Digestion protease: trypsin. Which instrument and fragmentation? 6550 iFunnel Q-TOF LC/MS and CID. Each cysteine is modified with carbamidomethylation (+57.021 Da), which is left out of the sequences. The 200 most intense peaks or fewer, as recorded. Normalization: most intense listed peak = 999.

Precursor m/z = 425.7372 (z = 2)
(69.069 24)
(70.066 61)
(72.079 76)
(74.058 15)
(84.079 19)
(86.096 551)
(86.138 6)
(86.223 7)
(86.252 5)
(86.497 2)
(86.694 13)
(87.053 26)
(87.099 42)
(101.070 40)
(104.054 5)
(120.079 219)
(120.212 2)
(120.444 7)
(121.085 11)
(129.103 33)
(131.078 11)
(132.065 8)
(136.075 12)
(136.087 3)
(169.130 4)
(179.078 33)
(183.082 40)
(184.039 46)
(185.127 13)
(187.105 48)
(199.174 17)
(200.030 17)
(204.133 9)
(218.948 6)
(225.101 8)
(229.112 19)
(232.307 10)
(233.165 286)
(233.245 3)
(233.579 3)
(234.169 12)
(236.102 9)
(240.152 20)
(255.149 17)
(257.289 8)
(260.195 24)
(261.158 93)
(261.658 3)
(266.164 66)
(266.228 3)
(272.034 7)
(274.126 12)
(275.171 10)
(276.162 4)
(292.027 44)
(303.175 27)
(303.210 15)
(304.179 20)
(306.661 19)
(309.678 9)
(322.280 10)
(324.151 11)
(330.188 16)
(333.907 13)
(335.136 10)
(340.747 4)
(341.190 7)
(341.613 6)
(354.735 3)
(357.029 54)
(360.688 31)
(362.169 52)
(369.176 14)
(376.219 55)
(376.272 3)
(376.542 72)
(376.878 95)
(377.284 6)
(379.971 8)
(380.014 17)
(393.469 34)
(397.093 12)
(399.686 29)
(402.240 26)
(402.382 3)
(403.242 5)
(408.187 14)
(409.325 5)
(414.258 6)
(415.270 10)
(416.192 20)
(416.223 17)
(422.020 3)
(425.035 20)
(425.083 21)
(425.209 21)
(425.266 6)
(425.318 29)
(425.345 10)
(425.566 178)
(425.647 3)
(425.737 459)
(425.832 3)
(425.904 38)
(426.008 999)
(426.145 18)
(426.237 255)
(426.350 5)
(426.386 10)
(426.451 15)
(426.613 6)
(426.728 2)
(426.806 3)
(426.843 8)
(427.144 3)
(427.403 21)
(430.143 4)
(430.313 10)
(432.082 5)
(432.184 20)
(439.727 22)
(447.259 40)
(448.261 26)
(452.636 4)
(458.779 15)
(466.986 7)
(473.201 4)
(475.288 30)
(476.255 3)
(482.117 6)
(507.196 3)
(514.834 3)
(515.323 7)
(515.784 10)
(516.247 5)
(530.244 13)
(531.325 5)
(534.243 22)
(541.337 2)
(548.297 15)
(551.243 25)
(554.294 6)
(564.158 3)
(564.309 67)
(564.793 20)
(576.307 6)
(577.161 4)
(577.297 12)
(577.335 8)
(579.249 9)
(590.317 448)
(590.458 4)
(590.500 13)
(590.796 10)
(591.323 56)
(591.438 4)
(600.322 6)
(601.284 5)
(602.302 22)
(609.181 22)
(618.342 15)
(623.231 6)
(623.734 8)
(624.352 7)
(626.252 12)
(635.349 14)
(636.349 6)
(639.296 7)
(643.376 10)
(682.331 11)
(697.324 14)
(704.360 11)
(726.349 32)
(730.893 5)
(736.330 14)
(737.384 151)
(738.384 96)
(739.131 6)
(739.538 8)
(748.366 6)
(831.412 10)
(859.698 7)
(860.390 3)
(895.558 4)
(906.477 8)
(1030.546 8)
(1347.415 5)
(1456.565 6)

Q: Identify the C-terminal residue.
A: Residue: lysine (K).

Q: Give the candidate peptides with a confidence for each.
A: IFDVTAGK (prob. 0.99)

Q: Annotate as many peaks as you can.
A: {"86.096": "imm(L/I)", "425.737": "precursor++", "590.317": "y6+", "233.165": "a2+", "120.079": "imm(F)", "737.384": "y7+", "738.384": "y7+ isotope", "261.158": "b2+", "72.079": "imm(V)", "376.219": "y4+", "362.169": "int FDV", "187.105": "y2-NH3+", "129.103": "y1-H2O+", "475.288": "y5+", "234.169": "a2+ isotope", "704.360": "b7+", "275.171": "y3+", "204.133": "y2+", "576.307": "b5+"}

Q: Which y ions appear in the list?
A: y2, y3, y4, y5, y6 and y7.

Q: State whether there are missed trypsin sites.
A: Zero.